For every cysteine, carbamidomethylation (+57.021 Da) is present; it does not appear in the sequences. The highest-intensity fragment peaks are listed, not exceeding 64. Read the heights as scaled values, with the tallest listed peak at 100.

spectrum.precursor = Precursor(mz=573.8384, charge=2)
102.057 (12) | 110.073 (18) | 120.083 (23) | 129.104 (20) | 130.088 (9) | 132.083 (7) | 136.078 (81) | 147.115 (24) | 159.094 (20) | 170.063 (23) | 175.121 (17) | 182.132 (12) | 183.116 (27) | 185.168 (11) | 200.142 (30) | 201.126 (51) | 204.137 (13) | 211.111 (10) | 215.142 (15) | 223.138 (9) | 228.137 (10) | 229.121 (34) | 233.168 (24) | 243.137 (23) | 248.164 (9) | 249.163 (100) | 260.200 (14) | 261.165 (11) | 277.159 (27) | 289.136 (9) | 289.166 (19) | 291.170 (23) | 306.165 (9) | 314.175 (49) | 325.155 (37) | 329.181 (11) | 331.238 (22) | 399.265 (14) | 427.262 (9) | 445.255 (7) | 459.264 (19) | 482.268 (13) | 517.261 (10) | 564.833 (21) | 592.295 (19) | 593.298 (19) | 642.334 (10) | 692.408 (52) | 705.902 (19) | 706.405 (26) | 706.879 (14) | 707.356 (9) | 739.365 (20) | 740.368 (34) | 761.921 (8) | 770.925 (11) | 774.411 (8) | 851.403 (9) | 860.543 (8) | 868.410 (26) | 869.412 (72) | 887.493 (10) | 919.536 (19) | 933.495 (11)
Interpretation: QVNLPIYATK
Estimated probability: 99%
Close rivals: none found
Modified residues: none
Precursor error: +15.5 ppm
Share of listed intensity explained: 25%
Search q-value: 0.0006
Protein match: Ribonuclease J (rnjA, A0A1D2KE14)
Residues: 89-98
Organism: Brochothrix thermosphacta
Peaks accounted for:
102.057 (12) (?) | 110.073 (18) (?) | 120.083 (23) (?) | 129.104 (20) (y1-H2O) | 130.088 (9) (y1-NH3) | 132.083 (7) (?) | 136.078 (81) (imm. Y) | 147.115 (24) (y1) | 159.094 (20) (?) | 170.063 (23) (?) | 175.121 (17) (?) | 182.132 (12) (?) | 183.116 (27) (?) | 185.168 (11) (?) | 200.142 (30) (a2) | 201.126 (51) (?) | 204.137 (13) (?) | 211.111 (10) (b2-NH3) | 215.142 (15) (?) | 223.138 (9) (?) | 228.137 (10) (b2) | 229.121 (34) (?) | 233.168 (24) (?) | 243.137 (23) (?) | 248.164 (9) (y2) | 249.163 (100) (?) | 260.200 (14) (?) | 261.165 (11) (?) | 277.159 (27) (?) | 289.136 (9) (?) | 289.166 (19) (?) | 291.170 (23) (?) | 306.165 (9) (?) | 314.175 (49) (?) | 325.155 (37) (b3-NH3) | 329.181 (11) (?) | 331.238 (22) (?) | 399.265 (14) (?) | 427.262 (9) (?) | 445.255 (7) (?) | 459.264 (19) (?) | 482.268 (13) (y4) | 517.261 (10) (?) | 564.833 (21) (p-H2O 2+) | 592.295 (19) (?) | 593.298 (19) (?) | 642.334 (10) (?) | 692.408 (52) (y6) | 705.902 (19) (?) | 706.405 (26) (?) | 706.879 (14) (?) | 707.356 (9) (?) | 739.365 (20) (?) | 740.368 (34) (?) | 761.921 (8) (?) | 770.925 (11) (?) | 774.411 (8) (?) | 851.403 (9) (?) | 860.543 (8) (?) | 868.410 (26) (?) | 869.412 (72) (?) | 887.493 (10) (?) | 919.536 (19) (y8) | 933.495 (11) (?)

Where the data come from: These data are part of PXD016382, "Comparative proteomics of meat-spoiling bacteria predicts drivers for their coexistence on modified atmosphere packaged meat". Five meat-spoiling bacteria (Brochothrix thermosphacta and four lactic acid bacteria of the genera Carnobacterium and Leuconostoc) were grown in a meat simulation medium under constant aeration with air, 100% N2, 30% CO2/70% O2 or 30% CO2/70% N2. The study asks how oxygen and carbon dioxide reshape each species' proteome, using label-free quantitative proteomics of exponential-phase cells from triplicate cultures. The sample: material: bacterial cells; medium: meat simulation medium; time: exponential growth phase. The protease used was trypsin. MS/MS on Q Exactive HF-X, fragmentation by HCD.